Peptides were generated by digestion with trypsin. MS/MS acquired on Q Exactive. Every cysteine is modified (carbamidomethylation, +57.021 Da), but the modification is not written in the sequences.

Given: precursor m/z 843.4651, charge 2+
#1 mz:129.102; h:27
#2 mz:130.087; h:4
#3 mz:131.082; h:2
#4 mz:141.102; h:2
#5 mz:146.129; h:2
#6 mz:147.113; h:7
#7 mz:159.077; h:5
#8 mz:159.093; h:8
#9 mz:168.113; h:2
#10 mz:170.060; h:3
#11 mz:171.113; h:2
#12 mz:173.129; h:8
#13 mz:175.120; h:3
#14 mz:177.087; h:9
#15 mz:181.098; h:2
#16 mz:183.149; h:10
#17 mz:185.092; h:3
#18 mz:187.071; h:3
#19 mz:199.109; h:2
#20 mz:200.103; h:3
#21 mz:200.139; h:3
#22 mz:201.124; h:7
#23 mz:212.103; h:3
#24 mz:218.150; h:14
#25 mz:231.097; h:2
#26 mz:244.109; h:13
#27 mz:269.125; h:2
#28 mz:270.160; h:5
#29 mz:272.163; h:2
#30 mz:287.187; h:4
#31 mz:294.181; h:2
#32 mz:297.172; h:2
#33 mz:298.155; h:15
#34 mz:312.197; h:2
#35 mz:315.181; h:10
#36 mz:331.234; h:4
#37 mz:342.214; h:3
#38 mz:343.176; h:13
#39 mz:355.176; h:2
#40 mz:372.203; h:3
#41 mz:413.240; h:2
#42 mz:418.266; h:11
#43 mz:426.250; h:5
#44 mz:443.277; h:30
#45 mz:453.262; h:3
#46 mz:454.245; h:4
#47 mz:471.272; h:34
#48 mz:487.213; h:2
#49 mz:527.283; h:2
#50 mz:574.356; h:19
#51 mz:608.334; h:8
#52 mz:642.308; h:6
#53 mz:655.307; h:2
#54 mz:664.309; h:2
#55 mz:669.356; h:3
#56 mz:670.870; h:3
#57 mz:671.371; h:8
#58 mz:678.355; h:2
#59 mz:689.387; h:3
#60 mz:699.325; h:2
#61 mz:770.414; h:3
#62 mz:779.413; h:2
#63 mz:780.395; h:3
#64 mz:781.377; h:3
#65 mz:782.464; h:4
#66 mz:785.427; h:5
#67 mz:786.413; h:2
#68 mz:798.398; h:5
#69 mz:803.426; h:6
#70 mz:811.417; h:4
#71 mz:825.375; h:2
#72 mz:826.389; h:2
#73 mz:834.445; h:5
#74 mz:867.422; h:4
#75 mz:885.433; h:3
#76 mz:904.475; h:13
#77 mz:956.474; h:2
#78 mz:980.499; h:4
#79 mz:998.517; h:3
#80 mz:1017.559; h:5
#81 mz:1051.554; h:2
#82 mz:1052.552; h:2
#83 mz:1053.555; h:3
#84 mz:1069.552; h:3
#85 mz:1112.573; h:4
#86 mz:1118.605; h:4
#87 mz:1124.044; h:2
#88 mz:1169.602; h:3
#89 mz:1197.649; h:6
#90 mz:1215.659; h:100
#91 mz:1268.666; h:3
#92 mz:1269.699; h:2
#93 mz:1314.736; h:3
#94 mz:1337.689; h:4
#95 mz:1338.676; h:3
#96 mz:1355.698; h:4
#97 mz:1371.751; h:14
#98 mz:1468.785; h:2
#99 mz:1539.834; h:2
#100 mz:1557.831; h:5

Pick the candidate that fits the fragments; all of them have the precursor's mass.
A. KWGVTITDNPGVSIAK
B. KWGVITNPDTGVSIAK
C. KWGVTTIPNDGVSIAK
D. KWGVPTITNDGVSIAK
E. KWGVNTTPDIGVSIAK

(D)

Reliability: firm
Peak assignments: 147.113 y1+ | 218.150 y2+ | 331.234 y3+ | 418.266 y4+ | 574.356 y6+ | 689.387 y7+ | 803.426 y8+ | 904.475 y9+ | 1017.559 y10+ | 1118.605 y11+ | 1215.659 y12+ | 608.334 y12++ | 1314.736 y13+ | 1371.751 y14+ | 1557.831 y15+ | 779.413 y15++ | 315.181 b2+ | 372.203 b3+ | 471.272 b4+ | 782.464 b7+ | 1112.573 b10+ | 1169.602 b11+ | 1268.666 b12+ | 1355.698 b13+ | 678.355 b13++ | 1468.785 b14+ | 770.414 b15++ | 129.102 y1-H2O+ | 130.087 y1-NH3+ | 200.139 y2-H2O+ | 201.124 y2-NH3+ | 671.371 y7-H2O+ | 1197.649 y12-H2O+ | 297.172 b2-H2O+ | 298.155 b2-NH3+ | 355.176 b3-NH3+ | 453.262 b4-H2O+ | 454.245 b4-NH3+ | 1337.689 b13-H2O+ | 1338.676 b13-NH3+ | 287.187 a2+ | 443.277 a4+ | 171.113 PT-CO internal | 181.098 PT-H2O internal | 199.109 PT internal | 244.109 WG internal | 272.163 SIA internal | 343.176 WGV internal | 413.240 PTIT internal | 527.283 PTITN internal | 642.308 PTITND internal | 159.093 immonium W